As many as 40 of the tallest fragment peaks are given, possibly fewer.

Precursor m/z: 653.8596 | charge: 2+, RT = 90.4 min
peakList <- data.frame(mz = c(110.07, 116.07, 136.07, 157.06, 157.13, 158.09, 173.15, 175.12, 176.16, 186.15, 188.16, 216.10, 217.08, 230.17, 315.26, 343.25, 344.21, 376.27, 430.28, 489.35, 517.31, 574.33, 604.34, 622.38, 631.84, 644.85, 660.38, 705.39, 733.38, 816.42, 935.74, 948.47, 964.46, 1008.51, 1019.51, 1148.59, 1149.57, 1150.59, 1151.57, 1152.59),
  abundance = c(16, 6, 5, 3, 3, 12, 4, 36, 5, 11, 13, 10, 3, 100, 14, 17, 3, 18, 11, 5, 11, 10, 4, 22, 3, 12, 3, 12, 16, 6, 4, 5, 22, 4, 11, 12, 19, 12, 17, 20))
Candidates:
  [+229.1629]-LSSSETNALR 99%
Modifications: a TMT 6/10/11-plex tag on the N-terminus | Chemical formula: C51[13C]4H96N15[15N]O20 | Monoisotopic mass: 1305.7091 Da | Precursor mass error: -3.4 ppm | Cleavages seen: 8 of 9 | Protein: Carnitine O-palmitoyltransferase 1, muscle isoform (Cpt1b, Q63704) | Order taken from the database: T6-N7
Peak annotations: whole tag 230.17 | y1 175.12 | y9 964.46 | b1 343.25 | b5 733.38 | a1 315.26 | y1-NH3 158.09 | parent-H2O^2 644.85 | a5 705.39 | b3 517.31 | b8 1019.51 | b2 430.28 | y5 574.33 | b6-H2O 816.42 | b7 948.47 | b4 604.34

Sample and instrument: The study covers Mus musculus and Rattus norvegicus. Proteolysis was carried out with trypsin. Measured on Q Exactive HF.